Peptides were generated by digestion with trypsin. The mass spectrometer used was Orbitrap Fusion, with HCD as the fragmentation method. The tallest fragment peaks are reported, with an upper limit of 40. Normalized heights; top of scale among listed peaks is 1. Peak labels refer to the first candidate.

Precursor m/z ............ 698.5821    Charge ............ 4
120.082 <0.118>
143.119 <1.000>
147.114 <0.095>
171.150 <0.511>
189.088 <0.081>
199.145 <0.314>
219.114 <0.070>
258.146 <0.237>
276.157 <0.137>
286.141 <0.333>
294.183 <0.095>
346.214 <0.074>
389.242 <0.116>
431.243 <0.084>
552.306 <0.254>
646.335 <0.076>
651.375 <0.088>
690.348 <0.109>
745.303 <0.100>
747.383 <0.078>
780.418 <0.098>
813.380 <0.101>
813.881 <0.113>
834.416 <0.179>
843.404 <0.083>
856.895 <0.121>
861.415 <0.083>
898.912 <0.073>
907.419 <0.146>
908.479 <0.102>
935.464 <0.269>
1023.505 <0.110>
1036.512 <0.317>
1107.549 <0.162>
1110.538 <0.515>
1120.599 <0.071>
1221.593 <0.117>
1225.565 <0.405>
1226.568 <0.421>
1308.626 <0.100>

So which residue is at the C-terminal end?
K (lysine).

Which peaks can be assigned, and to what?
| m/z | ion |
|---|---|
| 120.082 | Imm-F |
| 147.114 | y1 |
| 171.150 | a2 |
| 189.088 | int TS |
| 199.145 | b2 |
| 219.114 | int FA |
| 294.183 | y2 |
| 346.214 | b3 |
| 431.243 | y3 |
| 747.383 | y6 |
| 813.380 | y15²⁺ |
| 813.881 | y15²⁺ M+1 |
| 834.416 | y7 |
| 856.895 | y16²⁺ |
| 861.415 | b9-H2O |
| 898.912 | y17-NH3²⁺ |
| 907.419 | y17²⁺ |
| 935.464 | y8 |
| 1036.512 | y9 |
| 1107.549 | y10 |
| 1221.593 | y11 |
| 1308.626 | y12 |

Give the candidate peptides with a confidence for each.
VVFASNSSSVTSTDTSNATTSNTTHFK (99%)